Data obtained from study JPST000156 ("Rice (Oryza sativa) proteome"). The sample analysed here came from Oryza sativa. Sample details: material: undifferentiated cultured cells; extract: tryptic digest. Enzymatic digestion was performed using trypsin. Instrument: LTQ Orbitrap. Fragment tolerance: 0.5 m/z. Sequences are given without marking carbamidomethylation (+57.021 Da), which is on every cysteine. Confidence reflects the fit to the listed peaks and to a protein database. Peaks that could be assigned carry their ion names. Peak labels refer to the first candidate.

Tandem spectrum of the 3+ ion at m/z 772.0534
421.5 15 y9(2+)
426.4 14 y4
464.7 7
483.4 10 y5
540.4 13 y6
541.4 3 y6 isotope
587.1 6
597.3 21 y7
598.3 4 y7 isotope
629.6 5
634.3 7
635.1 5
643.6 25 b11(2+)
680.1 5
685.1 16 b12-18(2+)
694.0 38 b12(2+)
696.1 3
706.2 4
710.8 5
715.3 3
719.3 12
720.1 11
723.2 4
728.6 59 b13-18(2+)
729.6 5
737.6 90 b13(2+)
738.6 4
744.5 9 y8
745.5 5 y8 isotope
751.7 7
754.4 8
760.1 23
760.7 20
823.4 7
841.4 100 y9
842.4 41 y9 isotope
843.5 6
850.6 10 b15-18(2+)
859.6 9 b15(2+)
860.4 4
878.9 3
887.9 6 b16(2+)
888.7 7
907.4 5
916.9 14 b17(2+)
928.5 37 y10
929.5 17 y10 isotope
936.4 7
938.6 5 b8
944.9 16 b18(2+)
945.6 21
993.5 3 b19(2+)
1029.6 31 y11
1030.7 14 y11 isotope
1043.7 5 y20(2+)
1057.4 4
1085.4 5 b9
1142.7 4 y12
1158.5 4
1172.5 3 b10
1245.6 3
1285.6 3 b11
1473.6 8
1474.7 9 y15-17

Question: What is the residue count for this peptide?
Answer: The peptide has 22 residues.

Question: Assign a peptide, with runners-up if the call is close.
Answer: VESEKHIDFSLTSPFGGGPPGR (confidence 99%)

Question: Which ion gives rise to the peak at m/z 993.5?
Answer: The ion b19(2+) accounts for m/z 993.5: the first 19 residues (VESEKHIDFSLTSPFGGGP), charge 2+.

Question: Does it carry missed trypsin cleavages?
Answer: Missed after K5; count 1.